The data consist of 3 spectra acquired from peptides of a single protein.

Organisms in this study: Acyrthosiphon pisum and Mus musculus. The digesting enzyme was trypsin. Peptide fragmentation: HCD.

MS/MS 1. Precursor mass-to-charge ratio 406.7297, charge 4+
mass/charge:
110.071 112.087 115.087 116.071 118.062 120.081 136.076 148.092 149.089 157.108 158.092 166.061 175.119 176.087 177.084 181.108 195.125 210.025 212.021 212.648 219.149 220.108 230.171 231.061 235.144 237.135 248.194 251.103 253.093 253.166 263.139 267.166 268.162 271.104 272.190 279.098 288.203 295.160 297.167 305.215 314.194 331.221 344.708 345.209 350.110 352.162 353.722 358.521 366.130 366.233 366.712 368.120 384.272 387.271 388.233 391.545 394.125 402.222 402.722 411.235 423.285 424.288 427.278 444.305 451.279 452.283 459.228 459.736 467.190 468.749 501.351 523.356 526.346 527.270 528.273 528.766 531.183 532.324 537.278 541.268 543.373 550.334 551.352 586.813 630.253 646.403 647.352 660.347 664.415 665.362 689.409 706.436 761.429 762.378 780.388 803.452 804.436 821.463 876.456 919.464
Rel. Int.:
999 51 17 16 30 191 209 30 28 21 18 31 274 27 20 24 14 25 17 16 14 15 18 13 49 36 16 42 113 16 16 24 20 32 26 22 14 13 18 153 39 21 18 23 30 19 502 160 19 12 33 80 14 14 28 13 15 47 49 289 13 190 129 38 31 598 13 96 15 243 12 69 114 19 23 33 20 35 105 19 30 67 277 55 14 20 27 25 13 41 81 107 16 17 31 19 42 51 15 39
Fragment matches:
110.071 immonium H
112.087 immonium R-NH3
120.081 immonium F
136.076 immonium Y
157.108 y1-H2O
158.092 y1-NH3
175.119 y1
231.061 int. DN[Deamidated]
235.144 int. YV-CO
237.135 int. VH
251.103 int. N[Deamidated]Y-CO
253.093 int. HD
263.139 int. YV
272.190 y4^2+
279.098 int. N[Deamidated]Y
305.215 whole tag
314.194 y2-NH3
331.221 y2
344.708 b3^2+
345.209 y5-NH3^2+
352.162 int. VHD
353.722 y5^2+
358.521 y8^3+
368.120 int. HDN[Deamidated]
391.545 y9^3+
394.125 int. DN[Deamidated]Y
402.222 b4^2+
402.722 y6-NH3^2+
411.235 y6^2+
424.288 a1
427.278 y3-NH3
444.305 y3
452.283 b1
459.736 b5^2+
467.190 int. VHDN[Deamidated]
468.749 y7^2+
523.356 a2
526.346 y4-NH3
528.273 y8-H2O^2+
528.766 y8-NH3^2+
531.183 int. HDN[Deamidated]Y
532.324 int. YVIR
537.278 y8^2+
541.268 b6^2+
543.373 y4
551.352 b2
586.813 y9^2+
689.409 y5-NH3
706.436 y5
804.436 y6-NH3
821.463 y6
919.464 y7-NH3
What it could be: {"[TMTpro]-FVHDN[Deamidated]YVIRR": 0.99}

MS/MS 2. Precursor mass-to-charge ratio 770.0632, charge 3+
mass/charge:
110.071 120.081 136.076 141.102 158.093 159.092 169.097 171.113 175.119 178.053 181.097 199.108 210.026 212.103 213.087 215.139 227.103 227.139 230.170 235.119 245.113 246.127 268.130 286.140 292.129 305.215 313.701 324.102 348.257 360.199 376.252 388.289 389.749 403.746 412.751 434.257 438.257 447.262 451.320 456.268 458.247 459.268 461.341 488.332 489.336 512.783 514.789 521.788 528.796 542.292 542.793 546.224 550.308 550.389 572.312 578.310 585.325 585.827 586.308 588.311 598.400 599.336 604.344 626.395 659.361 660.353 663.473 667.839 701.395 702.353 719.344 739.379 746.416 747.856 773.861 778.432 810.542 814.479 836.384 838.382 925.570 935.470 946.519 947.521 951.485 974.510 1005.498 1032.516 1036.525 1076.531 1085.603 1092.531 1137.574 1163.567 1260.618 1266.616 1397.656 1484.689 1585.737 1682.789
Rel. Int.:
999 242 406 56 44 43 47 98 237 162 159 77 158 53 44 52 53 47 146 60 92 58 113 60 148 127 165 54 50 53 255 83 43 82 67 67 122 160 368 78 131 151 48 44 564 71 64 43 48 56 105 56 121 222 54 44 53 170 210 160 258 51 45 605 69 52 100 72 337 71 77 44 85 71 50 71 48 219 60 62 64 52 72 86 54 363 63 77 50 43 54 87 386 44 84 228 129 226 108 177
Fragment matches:
110.071 immonium H
136.076 immonium Y
158.093 y1-NH3
171.113 int. PT-CO
175.119 y1
181.097 int. PT-H2O
199.108 int. PT
235.119 int. HP
268.130 int. PTS-H2O
286.140 int. PTS
305.215 whole tag
313.701 b3^2+
324.102 int. YC[Carbamidomethyl]
348.257 a1
360.199 y3
376.252 b1
403.746 b5-H2O^2+
412.751 b5^2+
447.262 b6-H2O^2+
456.268 b6^2+
459.268 y4
461.341 a2
489.336 b2
512.783 b7-H2O^2+
521.788 b7^2+
546.224 int. PTSME
586.308 b8^2+
588.311 y5
598.400 a3
626.395 b3
667.839 b9^2+
701.395 y6
747.856 b10^2+
814.479 y7
974.510 y8
1137.574 y9
1266.616 y10
1397.656 y11
1484.689 y12
1585.737 y13
1682.789 y14
What it could be: {"[TMTpro]-ALHPTSMEYC[Carbamidomethyl]IIEVNAR": 0.99}

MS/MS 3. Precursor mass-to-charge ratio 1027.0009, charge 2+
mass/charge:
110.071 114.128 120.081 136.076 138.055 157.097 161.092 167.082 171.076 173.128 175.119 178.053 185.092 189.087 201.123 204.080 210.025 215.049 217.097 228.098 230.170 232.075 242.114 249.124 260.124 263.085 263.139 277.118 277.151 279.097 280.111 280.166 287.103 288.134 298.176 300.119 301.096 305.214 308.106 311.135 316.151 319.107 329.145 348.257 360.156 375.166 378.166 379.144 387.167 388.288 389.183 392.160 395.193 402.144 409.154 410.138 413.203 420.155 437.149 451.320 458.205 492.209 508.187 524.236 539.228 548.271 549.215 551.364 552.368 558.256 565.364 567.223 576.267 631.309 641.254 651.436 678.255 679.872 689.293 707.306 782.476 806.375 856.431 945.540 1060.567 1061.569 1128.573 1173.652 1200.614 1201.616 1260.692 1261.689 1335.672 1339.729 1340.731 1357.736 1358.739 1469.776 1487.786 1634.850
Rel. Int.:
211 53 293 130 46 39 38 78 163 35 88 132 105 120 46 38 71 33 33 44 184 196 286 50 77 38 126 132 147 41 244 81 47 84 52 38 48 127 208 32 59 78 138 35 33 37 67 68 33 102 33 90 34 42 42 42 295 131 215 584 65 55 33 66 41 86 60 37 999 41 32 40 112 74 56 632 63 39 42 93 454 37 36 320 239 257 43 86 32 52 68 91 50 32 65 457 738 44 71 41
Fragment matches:
120.081 immonium F
136.076 immonium Y
157.097 int. PS-CO
161.092 a2
167.082 int. PS-H2O
171.076 b2-H2O
173.128 int. SL-CO
185.092 int. PS
189.087 b2
201.123 int. SL
204.080 int. AC[Carbamidomethyl]-CO
232.075 int. AC[Carbamidomethyl]
242.114 b3-H2O
249.124 int. FE-CO
260.124 b3
277.118 int. FE
279.097 int. DY
280.111 int. C[Carbamidomethyl]F-CO
280.166 int. PSL-H2O
298.176 int. PSL
301.096 int. SAC[Carbamidomethyl]-H2O
305.214 whole tag
308.106 int. C[Carbamidomethyl]F
316.151 int. SLD
319.107 int. SAC[Carbamidomethyl]
379.144 int. AC[Carbamidomethyl]F
392.160 a4
402.144 b4-H2O
410.138 int. DYM
413.203 int. PSLD
420.155 b4
437.149 int. C[Carbamidomethyl]FE
451.320 y1
508.187 int. AC[Carbamidomethyl]FE
539.228 a5
549.215 b5-H2O
552.368 y2
567.223 b5
576.267 int. PSLDY
651.436 y3
678.255 b6-H2O
707.306 int. PSLDYM
782.476 y4
945.540 y5
1060.567 y6
1061.569 y6 iso1
1173.652 y7
1260.692 y8
1261.689 y8 iso1
1339.729 y9-H2O
1357.736 y9
1358.739 y9 iso1
What it could be: {"TSAC[Carbamidomethyl]FEPSLDYMVTK[TMTpro]": 0.99}

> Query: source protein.
Carbamoyl-phosphate synthase [ammonia], mitochondrial (Cps1, Q8C196, Mus musculus).

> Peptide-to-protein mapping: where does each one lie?
ALHPTSMEYCIIEVNAR (702-718), TSACFEPSLDYMVTK (758-772), FVHDNYVIRR (1445-1454).

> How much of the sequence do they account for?
Coverage 3% (42/1500 residues).